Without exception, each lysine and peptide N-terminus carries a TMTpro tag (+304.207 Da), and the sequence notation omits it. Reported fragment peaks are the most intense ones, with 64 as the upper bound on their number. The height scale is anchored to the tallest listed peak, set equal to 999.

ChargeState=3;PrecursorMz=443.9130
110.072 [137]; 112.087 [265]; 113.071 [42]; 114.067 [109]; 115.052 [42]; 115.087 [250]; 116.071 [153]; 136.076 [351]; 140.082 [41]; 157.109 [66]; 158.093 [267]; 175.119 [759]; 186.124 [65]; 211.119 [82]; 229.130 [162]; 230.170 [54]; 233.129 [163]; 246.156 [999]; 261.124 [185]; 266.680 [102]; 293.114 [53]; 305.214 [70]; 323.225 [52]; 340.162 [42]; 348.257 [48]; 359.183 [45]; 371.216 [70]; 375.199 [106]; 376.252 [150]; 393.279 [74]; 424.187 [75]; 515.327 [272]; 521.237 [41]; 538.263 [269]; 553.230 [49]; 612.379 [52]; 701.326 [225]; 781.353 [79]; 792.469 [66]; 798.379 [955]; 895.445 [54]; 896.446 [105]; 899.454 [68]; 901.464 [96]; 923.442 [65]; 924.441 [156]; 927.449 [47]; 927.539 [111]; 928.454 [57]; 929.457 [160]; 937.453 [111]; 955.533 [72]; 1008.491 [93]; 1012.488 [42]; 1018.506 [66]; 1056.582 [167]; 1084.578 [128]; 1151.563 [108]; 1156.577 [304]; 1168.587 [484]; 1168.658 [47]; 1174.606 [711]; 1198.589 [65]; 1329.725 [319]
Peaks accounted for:
mz,ion
246.156,y2
798.379,y6
175.119,y1
136.076,Imm-Y
1329.725,prec
515.327,b2-NH3
538.263,y4
158.093,y1-NH3
112.087,Imm-R-NH3
701.326,y5
261.124,y4-NH3++
1056.582,a6
229.130,y2-NH3
376.252,b1
1084.578,b6
937.453,y7-NH3
927.539,a5
375.199,y3
266.680,b2++
781.353,y6-NH3
424.187,int PYY
955.533,b5
305.214,intact tag
792.469,b4
157.109,y1-H2O
293.114,int YE
612.379,b3-NH3
553.230,int PYYE
348.257,a1
521.237,y4-NH3
Matches:
1. ARPYYEAR: 0.99
Precursor error: +0.7 ppm
Share of listed intensity explained: 61%
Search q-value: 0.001
Taxon: Homo sapiens
Order taken from the database: none

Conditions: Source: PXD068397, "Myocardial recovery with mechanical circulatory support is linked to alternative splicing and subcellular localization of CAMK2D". The sample derives from Homo sapiens. Peptides were produced with trypsin as the protease. MS used: Q Exactive HF-X. Fragment m/z values are singly charged equivalents where a charge could be assigned, and as recorded otherwise.